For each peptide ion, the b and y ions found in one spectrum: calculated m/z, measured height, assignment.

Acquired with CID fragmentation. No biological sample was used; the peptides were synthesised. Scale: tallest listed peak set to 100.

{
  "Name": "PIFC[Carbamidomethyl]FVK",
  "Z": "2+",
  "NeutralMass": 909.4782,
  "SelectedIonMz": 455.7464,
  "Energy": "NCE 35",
  "productMz": [147.113, 211.144, 358.213, 407.220, 553.280, 665.312, 700.349, 764.380, 813.433],
  "height": [2, 15, 2, 1, 6, 2, 100, 7, 12],
  "ann": ["y1+", "b2+", "b3+", "y6++", "y4+", "b5+", "y5+", "b6+", "y6+"]
}

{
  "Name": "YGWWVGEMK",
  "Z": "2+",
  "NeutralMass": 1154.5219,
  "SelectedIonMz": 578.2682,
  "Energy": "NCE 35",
  "productMz": [221.092, 278.153, 282.147, 407.196, 464.217, 468.226, 563.286, 593.251, 692.319, 749.365, 878.383, 935.444, 992.466, 1009.424],
  "height": [9, 11, 2, 33, 50, 50, 52, 11, 20, 100, 9, 30, 17, 7],
  "ann": ["b2+", "y2+", "y5++", "y3+", "y4+", "y7++", "y5+", "b4+", "b5+", "y6+", "b7+", "y7+", "y8+", "b8+"]
}

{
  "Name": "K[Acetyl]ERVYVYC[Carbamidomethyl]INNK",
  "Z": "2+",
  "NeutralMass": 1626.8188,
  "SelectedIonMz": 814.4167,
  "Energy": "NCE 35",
  "productMz": [261.156, 300.155, 375.199, 409.232, 456.257, 488.283, 490.764, 537.258, 555.325, 570.779, 586.792, 627.321, 648.313, 664.843, 684.342, 718.388, 729.364, 741.364, 817.457, 910.445, 980.520, 1073.508, 1140.551, 1172.577, 1253.635, 1328.678, 1367.678, 1481.721],
  "height": [8, 1, 23, 1, 10, 15, 6, 2, 10, 12, 2, 4, 30, 21, 5, 34, 2, 10, 16, 10, 96, 12, 57, 7, 100, 2, 51, 17],
  "ann": ["y2+", "b2+", "y3+", "b6++", "b3+", "y4+", "b7++", "y8++", "b4+", "b8++", "y9++", "b9++", "y5+", "y10++", "b10++", "b5+", "y11++", "b11++", "b6+", "y7+", "b7+", "y8+", "b8+", "y9+", "b9+", "y10+", "b10+", "b11+"]
}

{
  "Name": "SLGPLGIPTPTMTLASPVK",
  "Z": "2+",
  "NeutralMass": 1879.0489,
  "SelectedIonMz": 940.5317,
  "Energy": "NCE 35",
  "productMz": [430.266, 468.282, 525.303, 621.842, 638.387, 706.895, 811.963, 836.488, 840.474, 846.475, 1034.588, 1044.576, 1145.623, 1165.629, 1242.676, 1355.760, 1412.782, 1450.797, 1537.829, 1733.951],
  "height": [1, 2, 2, 2, 16, 1, 5, 1, 9, 2, 1, 3, 2, 2, 100, 4, 5, 1, 2, 1],
  "ann": ["y4+", "b5+", "b6+", "y12++", "b7+", "y14++", "y16++", "b9+", "y17++", "y8+", "b11+", "y10+", "y11+", "b12+", "y12+", "y13+", "y14+", "b15+", "b16+", "b18+"]
}

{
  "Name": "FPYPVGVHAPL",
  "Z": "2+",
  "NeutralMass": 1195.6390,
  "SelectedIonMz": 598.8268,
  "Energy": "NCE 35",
  "productMz": [229.155, 245.128, 300.192, 346.708, 395.235, 408.192, 437.251, 449.235, 476.766, 484.753, 505.245, 525.293, 533.279, 536.319, 692.409, 760.403, 789.462, 897.462, 952.525, 968.499],
  "height": [56, 13, 9, 1, 5, 46, 10, 12, 50, 23, 2, 27, 11, 2, 4, 8, 60, 16, 19, 100],
  "ann": ["y2+", "b2+", "y3+", "y7++", "y8++", "b3+", "y4+", "b8++", "y9++", "b9++", "b4+", "y10++", "b10++", "y5+", "y7+", "b7+", "y8+", "b8+", "y9+", "b9+"]
}

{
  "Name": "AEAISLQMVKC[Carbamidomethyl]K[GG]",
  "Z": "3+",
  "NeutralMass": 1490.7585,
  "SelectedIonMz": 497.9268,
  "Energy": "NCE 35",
  "productMz": [201.087, 261.156, 272.124, 324.679, 385.208, 390.199, 421.186, 454.228, 472.240, 510.770, 549.281, 554.286, 585.324, 610.828, 646.347, 648.350, 710.868, 713.383, 779.390, 844.423],
  "height": [17, 1, 8, 1, 4, 2, 3, 5, 2, 2, 7, 28, 1, 26, 100, 8, 6, 2, 5, 1],
  "ann": ["b2+", "y1+", "b3+", "y4++", "b4+", "y5++", "y2+", "y6++", "b5+", "y7++", "y3+", "y8++", "b6+", "y9++", "y10++", "y4+", "y11++", "b7+", "y5+", "b8+"]
}

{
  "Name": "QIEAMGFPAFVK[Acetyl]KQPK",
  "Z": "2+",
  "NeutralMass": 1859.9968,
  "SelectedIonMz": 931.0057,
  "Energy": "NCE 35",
  "productMz": [371.193, 372.224, 442.230, 494.303, 500.319, 542.829, 573.270, 616.364, 630.292, 644.874, 670.425, 710.394, 745.913, 769.493, 777.360, 809.427, 810.434, 857.953, 866.976, 874.413, 916.561, 945.450, 987.599, 1084.651, 1092.518, 1191.587, 1231.720, 1288.741, 1361.692, 1419.782, 1489.787, 1490.819, 1617.846, 1619.861, 1714.899],
  "height": [5, 3, 4, 2, 7, 5, 6, 3, 10, 3, 14, 6, 18, 9, 8, 4, 22, 8, 13, 3, 10, 1, 6, 100, 2, 4, 13, 33, 3, 8, 5, 7, 4, 5, 3],
  "ann": ["b3+", "y3+", "b4+", "y8++", "y4+", "y9++", "b5+", "y10++", "b6+", "y11++", "y5+", "y12++", "y13++", "y6+", "b7+", "b14++", "y14++", "b15++", "y15++", "b8+", "y7+", "b9+", "y8+", "y9+", "b10+", "b11+", "y10+", "y11+", "b12+", "y12+", "b13+", "y13+", "b14+", "y14+", "b15+"]
}

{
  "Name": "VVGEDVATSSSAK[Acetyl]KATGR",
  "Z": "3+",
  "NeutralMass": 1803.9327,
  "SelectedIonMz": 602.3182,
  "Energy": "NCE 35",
  "productMz": [199.144, 517.783, 568.307, 653.360, 710.873, 775.394, 803.905, 853.439],
  "height": [3, 1, 2, 2, 7, 2, 100, 5],
  "ann": ["b2+", "y10++", "y11++", "y13++", "y14++", "y15++", "y16++", "y17++"]
}

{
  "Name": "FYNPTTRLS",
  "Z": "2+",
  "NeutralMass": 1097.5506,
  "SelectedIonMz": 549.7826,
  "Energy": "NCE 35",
  "productMz": [219.134, 311.139, 337.695, 375.235, 394.717, 425.182, 440.719, 476.283, 497.261, 522.235, 577.330, 623.282, 674.383, 788.426, 880.431, 951.489, 993.515],
  "height": [1, 27, 3, 3, 22, 34, 2, 11, 35, 3, 4, 1, 100, 71, 3, 2, 1],
  "ann": ["y2+", "b2+", "y6++", "y3+", "y7++", "b3+", "b7++", "y4+", "b8++", "b4+", "y5+", "b5+", "y6+", "y7+", "b7+", "y8+", "b8+"]
}

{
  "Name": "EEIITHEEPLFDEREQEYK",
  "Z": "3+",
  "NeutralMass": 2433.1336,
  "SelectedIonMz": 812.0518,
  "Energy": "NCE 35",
  "productMz": [259.092, 310.176, 372.177, 426.709, 439.219, 485.261, 491.230, 548.749, 567.277, 586.308, 622.283, 696.320, 723.367, 727.346, 791.867, 852.410, 856.394, 869.918, 924.924, 934.439, 975.447, 981.452, 1031.990, 1062.990, 1088.531, 1096.491, 1144.521, 1191.589, 1243.559, 1338.658, 1453.685, 1582.727],
  "height": [5, 31, 7, 4, 6, 2, 32, 1, 4, 3, 5, 4, 5, 49, 22, 9, 42, 3, 71, 6, 100, 17, 45, 62, 13, 3, 26, 1, 3, 2, 11, 2],
  "ann": ["b2+", "y2+", "b3+", "b7++", "y3+", "b4+", "b8++", "y8++", "y4+", "b5+", "y9++", "y5+", "b6+", "b12++", "b13++", "b7+", "y13++", "b14++", "y14++", "b15++", "y15++", "b8+", "y16++", "b17++", "y17++", "y8+", "b18++", "b10+", "y9+", "b11+", "b12+", "b13+"]
}

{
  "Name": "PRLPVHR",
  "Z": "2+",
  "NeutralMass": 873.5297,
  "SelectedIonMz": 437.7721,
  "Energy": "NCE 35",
  "productMz": [175.119, 254.161, 312.178, 350.716, 367.245, 389.246, 411.246, 464.298, 508.299, 563.366, 621.383, 700.425],
  "height": [62, 31, 5, 18, 9, 10, 8, 1, 35, 24, 52, 100],
  "ann": ["y1+", "b2+", "y2+", "b6++", "b3+", "y6++", "y3+", "b4+", "y4+", "b5+", "y5+", "b6+"]
}

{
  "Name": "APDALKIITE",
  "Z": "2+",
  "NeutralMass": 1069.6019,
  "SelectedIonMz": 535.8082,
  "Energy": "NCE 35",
  "productMz": [169.097, 249.108, 284.124, 355.161, 358.731, 362.192, 394.250, 411.758, 451.763, 462.282, 468.245, 475.276, 500.290, 596.340, 603.371, 709.424, 716.455, 787.492, 822.508, 902.519, 923.556, 999.572],
  "height": [4, 47, 15, 18, 1, 5, 2, 7, 3, 18, 29, 7, 74, 9, 38, 18, 38, 19, 100, 35, 36, 1],
  "ann": ["b2+", "y2+", "b3+", "b4+", "y6++", "y3+", "y7++", "b8++", "y8++", "b9++", "b5+", "y4+", "y9++", "b6+", "y5+", "b7+", "y6+", "y7+", "b8+", "y8+", "b9+", "y9+"]
}

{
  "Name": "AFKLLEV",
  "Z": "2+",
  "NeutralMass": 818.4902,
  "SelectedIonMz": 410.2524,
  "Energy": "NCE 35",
  "productMz": [118.086, 219.113, 247.129, 347.208, 351.713, 360.213, 374.734, 460.292, 473.297, 573.376, 601.392, 702.419, 748.460],
  "height": [7, 27, 16, 5, 29, 7, 4, 7, 12, 44, 84, 100, 4],
  "ann": ["y1+", "b2+", "y2+", "b3+", "b6++", "y3+", "y6++", "b4+", "y4+", "b5+", "y5+", "b6+", "y6+"]
}

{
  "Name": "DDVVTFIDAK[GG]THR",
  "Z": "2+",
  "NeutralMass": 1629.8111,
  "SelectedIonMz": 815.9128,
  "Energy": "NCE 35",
  "productMz": [312.178, 330.130, 413.226, 421.217, 429.198, 477.759, 530.246, 551.294, 601.817, 651.352, 655.363, 660.328, 677.314, 700.886, 726.401, 728.857, 758.399, 790.398, 841.427, 905.425, 954.512, 976.462, 1101.580, 1202.628, 1218.600, 1301.696, 1319.648, 1456.707],
  "height": [6, 25, 26, 2, 10, 11, 10, 12, 62, 41, 24, 4, 12, 54, 65, 2, 29, 13, 100, 4, 76, 3, 58, 73, 4, 10, 1, 7],
  "ann": ["y2+", "b3+", "y3+", "y6++", "b4+", "y7++", "b5+", "y8++", "y9++", "y10++", "y4+", "b11++", "b6+", "y11++", "y5+", "b12++", "y12++", "b7+", "y6+", "b8+", "y7+", "b9+", "y8+", "y9+", "b10+", "y10+", "b11+", "b12+"]
}